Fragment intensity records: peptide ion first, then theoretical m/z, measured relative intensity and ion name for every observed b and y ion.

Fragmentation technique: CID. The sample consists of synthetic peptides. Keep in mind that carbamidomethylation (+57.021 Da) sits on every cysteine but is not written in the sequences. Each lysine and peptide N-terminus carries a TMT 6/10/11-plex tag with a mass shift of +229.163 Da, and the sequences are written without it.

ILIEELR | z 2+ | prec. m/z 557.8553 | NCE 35
175.119: 8 <y_1>
288.203: 85 <y_2>
343.254: 14 <b_1>
417.246: 16 <y_3>
456.338: 14 <b_2>
546.288: 3 <y_4>
569.422: 12 <b_3>
659.372: 7 <y_5>
698.465: 32 <b_4>
772.456: 21 <y_6>
827.508: 100 <b_5>
940.592: 11 <b_6>

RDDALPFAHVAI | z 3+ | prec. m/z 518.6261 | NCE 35
203.139: 3 <y_2>
251.153: 3 <b_2 2+>
308.666: 29 <b_3 2+>
344.185: 3 <b_4 2+>
400.727: 12 <b_5 2+>
439.266: 3 <y_4>
501.298: 32 <b_2>
510.303: 3 <y_5>
558.306: 74 <b_8 2+>
626.835: 100 <b_9 2+>
676.370: 24 <b_10 2+>
711.888: 9 <b_11 2+>
754.425: 6 <y_7>
938.546: 6 <y_9>

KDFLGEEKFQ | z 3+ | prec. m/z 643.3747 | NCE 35
294.145: 6 <y_2>
351.731: 100 <b_2 2+>
425.265: 27 <b_3 2+>
481.807: 34 <b_4 2+>
510.318: 18 <b_5 2+>
540.300: 1 <y_7 2+>
574.839: 37 <b_6 2+>
587.428: 4 <b_1>
613.835: 1 <y_8 2+>
651.403: 9 <y_3>
702.455: 6 <b_2>
780.445: 15 <y_4>
817.990: 15 <b_8 2+>
849.523: 10 <b_3>
891.524: 13 <b_9 2+>
909.488: 5 <y_5>
962.608: 4 <b_4>
966.509: 28 <y_6>
1019.629: 1 <b_5>
1079.593: 6 <y_7>
1148.672: 3 <b_6>
1226.662: 22 <y_8>
1277.714: 2 <b_7>
1341.689: 1 <y_9>

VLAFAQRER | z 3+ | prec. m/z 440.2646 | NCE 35
175.119: 36 <y_1>
230.635: 10 <y_3 2+>
294.664: 3 <y_4 2+>
304.162: 10 <y_2>
329.239: 18 <b_1>
403.717: 8 <y_6 2+>
442.323: 7 <b_2>
460.263: 2 <y_3>
495.778: 11 <y_8 2+>
508.316: 28 <b_7 2+>
513.360: 75 <b_3>
572.837: 100 <b_8 2+>
588.321: 3 <y_4>
659.358: 7 <y_5>
660.428: 34 <b_4>
731.465: 11 <b_5>

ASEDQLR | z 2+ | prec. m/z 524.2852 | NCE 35
175.119: 11 <y_1>
288.203: 2 <y_2>
301.207: 5 <b_1>
388.239: 4 <b_2>
416.262: 76 <y_3>
517.282: 12 <b_3>
531.289: 8 <y_4>
632.309: 100 <b_4>
660.331: 2 <y_5>
747.363: 9 <y_6>
760.367: 23 <b_5>
873.452: 17 <b_6>

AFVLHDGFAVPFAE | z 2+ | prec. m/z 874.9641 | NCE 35
301.207: 2 <b_1>
448.276: 3 <b_2>
463.219: 2 <y_4>
485.271: 6 <b_7 2+>
545.254: 5 <y_10 2+>
547.344: 9 <b_3>
558.806: 16 <b_8 2+>
562.287: 41 <y_5>
594.324: 40 <b_9 2+>
601.796: 2 <y_11 2+>
633.324: 11 <y_6>
643.858: 6 <b_10 2+>
651.330: 2 <y_12 2+>
660.428: 13 <b_4>
692.385: 2 <b_11 2+>
724.864: 3 <y_13 2+>
765.919: 3 <b_12 2+>
780.393: 6 <y_7>
797.487: 14 <b_5>
801.438: 3 <b_13 2+>
837.414: 3 <y_8>
912.514: 19 <b_6>
952.441: 2 <y_9>
969.536: 5 <b_7>
1089.500: 6 <y_10>
1116.604: 27 <b_8>
1187.641: 100 <b_9>
1202.584: 3 <y_11>
1286.709: 1 <b_10>
1448.721: 2 <y_13>